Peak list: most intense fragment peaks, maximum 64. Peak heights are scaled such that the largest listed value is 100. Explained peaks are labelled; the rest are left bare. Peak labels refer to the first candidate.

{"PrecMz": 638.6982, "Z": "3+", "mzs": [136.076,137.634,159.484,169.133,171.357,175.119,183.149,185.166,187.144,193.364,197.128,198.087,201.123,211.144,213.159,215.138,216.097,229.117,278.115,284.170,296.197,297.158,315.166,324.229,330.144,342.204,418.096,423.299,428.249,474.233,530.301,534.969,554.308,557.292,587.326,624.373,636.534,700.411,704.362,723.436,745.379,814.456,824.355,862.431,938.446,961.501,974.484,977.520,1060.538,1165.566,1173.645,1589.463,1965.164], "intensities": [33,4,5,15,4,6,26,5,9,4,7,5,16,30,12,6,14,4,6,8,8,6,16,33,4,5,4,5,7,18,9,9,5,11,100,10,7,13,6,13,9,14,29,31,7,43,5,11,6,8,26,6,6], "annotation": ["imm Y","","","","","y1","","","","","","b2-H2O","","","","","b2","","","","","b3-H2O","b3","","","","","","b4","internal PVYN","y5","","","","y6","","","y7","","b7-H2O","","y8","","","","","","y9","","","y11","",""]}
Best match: NTVLVTIPVYNIGGALNR
Match probability: 0.99
Calculated mass: 1913.0734 Da
Precursor error: -0.4 ppm
Intensity explained: 41%
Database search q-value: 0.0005
Residues the ladder does not order: N1-T2, V5-I7, P8-V9, G14-N17

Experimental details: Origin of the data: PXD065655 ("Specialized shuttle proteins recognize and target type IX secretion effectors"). The sample was obtained from Flavobacterium johnsoniae. Sample conditions: strain: CJ1827 (streptomycin-resistant derivative of ATCC 17061); material: cell lysate; medium: Casitone Yeast Extract (CYE); extract: anti-GFP co-immunoprecipitation after DSSO cross-linking. enzyme=trypsin. The data come from Q Exactive Plus. Multiply charged fragments may be listed at their singly charged m/z, since the data were charge-deconvoluted.